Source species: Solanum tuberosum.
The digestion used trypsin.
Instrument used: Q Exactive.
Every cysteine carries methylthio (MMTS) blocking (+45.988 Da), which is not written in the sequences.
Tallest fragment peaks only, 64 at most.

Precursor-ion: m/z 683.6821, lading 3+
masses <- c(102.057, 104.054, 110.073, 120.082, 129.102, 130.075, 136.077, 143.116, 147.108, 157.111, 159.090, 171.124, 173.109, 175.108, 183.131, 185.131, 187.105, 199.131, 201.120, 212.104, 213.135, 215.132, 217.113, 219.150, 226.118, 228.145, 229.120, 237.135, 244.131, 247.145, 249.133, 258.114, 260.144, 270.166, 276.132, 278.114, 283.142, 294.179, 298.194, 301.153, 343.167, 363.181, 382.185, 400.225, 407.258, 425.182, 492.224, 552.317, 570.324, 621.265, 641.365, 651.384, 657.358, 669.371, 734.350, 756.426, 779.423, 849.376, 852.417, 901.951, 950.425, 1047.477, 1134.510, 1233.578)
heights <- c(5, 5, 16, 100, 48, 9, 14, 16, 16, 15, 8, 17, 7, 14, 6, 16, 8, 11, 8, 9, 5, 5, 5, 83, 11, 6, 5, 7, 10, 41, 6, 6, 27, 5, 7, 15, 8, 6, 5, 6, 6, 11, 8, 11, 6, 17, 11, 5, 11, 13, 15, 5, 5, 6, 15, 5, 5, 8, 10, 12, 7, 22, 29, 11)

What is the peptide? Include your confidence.
FVVGLGDKVSPTDIEEGMR (prob. 99%)

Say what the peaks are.
  363.181 y3
  492.224 y4
  621.265 y5
  734.350 y6
  849.376 y7
  950.425 y8
  1047.477 y9
  1134.510 y10
  1233.578 y11
  852.417 y16^2
  901.951 y17^2
  247.145 b2
  400.225 b8-NH3^2
  219.150 a2
  229.120 int DI
  244.131 int DK
  301.153 int GDK
  102.057 imm E
  104.054 imm M
  120.082 imm F

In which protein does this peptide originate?
AAA+ ATPase domain-containing protein (KY290_028606, A0ABQ7UIR0), residues 511 to 529 (other genes whose proteins hold it: 3).